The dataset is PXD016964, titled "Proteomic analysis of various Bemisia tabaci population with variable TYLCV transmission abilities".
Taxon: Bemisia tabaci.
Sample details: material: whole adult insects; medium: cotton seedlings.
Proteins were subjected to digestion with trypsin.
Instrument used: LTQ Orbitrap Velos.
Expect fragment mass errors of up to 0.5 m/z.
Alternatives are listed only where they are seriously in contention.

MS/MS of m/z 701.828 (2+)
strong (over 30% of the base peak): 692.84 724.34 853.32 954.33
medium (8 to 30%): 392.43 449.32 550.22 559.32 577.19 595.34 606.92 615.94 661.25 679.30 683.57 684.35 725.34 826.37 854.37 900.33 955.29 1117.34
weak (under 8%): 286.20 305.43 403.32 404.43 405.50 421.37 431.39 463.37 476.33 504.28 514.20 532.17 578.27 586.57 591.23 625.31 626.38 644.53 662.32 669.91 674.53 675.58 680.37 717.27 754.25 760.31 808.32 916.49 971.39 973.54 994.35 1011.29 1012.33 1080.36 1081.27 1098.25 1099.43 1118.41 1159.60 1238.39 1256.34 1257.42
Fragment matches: 286.20 = b3+, 392.43 = y4+, 449.32 = b4+, 463.37 = y5+, 532.17 = b5-H2O+, 550.22 = b5+, 559.32 = y10++ or y6-H2O+, 577.19 = y6+, 578.27 = y6+ isotope, 606.92 = y11-H2O++, 615.94 = y11++, 661.25 = b6-H2O+, 662.32 = b6-H2O+ isotope, 679.30 = b6+, 680.37 = b6+ isotope, 692.84 = precursor-H2O++, 724.34 = y7+, 725.34 = y7+ isotope, 808.32 = b7-H2O+, 826.37 = b7+, 853.32 = y8+, 854.37 = y8+ isotope, 954.33 = y9+, 955.29 = y9+ isotope, 994.35 = b9-NH3+, 1011.29 = b9+, 1012.33 = b9+ isotope, 1080.36 = b10-H2O+, 1117.34 = y10+, 1118.41 = y10+ isotope, 1238.39 = b12-H2O+, 1256.34 = b12+
Likeliest peptide: GDLYTEFNASSAK (confidence 99%)
Theoretical neutral mass: 1401.6412 Da
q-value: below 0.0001
Source protein: Juvenile hormone acid methyltransferase (BEMITA_LOCUS12602, A0A9P0AJP6)
Protein positions: 4-16
Species: Bemisia tabaci
Neutral mass: 1401.641 Da
Order not shown by the fragments: G1-D2, S10-A12